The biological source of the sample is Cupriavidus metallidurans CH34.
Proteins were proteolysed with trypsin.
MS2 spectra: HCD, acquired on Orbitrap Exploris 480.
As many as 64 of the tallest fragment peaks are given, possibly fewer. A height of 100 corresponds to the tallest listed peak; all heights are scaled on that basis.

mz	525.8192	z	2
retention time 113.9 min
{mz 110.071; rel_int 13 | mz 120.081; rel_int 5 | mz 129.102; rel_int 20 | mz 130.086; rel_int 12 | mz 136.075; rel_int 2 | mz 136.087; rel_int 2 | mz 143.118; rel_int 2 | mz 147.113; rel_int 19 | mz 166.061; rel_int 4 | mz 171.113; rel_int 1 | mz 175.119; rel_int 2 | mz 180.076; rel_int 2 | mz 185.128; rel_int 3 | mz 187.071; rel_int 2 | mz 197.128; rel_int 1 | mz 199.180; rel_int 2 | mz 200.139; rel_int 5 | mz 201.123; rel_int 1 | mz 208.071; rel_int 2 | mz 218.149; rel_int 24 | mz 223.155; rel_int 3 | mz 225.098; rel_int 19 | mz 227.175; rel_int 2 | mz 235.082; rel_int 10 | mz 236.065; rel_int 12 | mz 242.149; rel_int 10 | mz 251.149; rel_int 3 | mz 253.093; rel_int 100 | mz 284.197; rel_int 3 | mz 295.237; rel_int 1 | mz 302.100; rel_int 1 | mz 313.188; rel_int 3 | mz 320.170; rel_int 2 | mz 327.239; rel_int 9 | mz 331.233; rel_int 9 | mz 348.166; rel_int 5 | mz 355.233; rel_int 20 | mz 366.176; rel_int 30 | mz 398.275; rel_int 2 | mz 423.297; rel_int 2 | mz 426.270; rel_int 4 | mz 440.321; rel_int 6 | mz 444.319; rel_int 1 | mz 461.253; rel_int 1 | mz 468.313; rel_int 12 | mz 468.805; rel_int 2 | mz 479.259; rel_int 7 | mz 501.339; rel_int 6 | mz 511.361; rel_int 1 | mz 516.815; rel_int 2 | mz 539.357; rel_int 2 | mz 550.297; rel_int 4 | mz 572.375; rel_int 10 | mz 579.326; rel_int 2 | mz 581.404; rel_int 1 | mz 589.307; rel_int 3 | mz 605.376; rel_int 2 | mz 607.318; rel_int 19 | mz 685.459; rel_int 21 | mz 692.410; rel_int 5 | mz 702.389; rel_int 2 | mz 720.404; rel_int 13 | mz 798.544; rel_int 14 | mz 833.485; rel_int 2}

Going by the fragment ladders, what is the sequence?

Neutral precursor mass: 1049.624 Da, from m/z 525.8192 at charge 2+.

y series read C-terminus first; origin at water plus a proton (19.018):
y1 147.113: +128.095 = K
y2 218.149: +71.036 = A
y3 331.233: +113.084 = L/I
y4 444.319: +113.086 = L/I
y5 501.339: +57.020 = G
y6 572.375: +71.036 = A
y7 685.459: +113.084 = L/I
y8 798.544: +113.085 = L/I
The gap from the last y ion to the whole peptide (MH+) is 252.09, which corresponds to a gap that fits D + H (order open)

b-ion series, N-terminus onward, starting at 1.007 (a proton):
b2 253.093: +252.086 = a gap that fits D + H (order open)
b3 366.176: +113.083 = L/I
b4 479.259: +113.083 = L/I
b5 550.297: +71.038 = A
b6 607.318: +57.021 = G
b7 720.404: +113.086 = L/I
b8 833.485: +113.081 = L/I
Taking water and the last b ion from MH+ leaves 199.14 = a gap that fits A + K (order open)

So far the sequence reads {252.086}LLAGLLAK, with masses in place of the unread parts. Leu and Ile weigh the same, so both are written L.

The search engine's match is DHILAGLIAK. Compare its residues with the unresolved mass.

Gap 252.086 -> DH (252.086)
Whole peptide: calculated 1049.623 Da, measured 1049.624.

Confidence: 99%
Ion assignments: 110.071 (Imm-H), 129.102 (y1-18), 130.086 (y1-17), 143.118 (GL-28 internal), 147.113 (y1), 171.113 (GL internal), 185.128 (LA internal), 199.180 (IL-28 internal), 200.139 (y2-18), 201.123 (y2-17), 218.149 (y2), 223.155 (HI-28 internal), 225.098 (a2), 227.175 (IL internal), 235.082 (b2-18), 242.149 (LAG internal), 251.149 (HI internal), 253.093 (b2), 284.197 (GLI internal), 331.233 (y3), 348.166 (b3-18), 355.233 (ILAG internal), 366.176 (b3), 444.319 (y4), 461.253 (b4-18), 479.259 (b4), 501.339 (y5), 516.815 (parent-18^2), 550.297 (b5), 572.375 (y6), 579.326 (a6), 589.307 (b6-18), 607.318 (b6), 685.459 (y7), 692.410 (a7), 702.389 (b7-18), 720.404 (b7), 798.544 (y8), 833.485 (b8)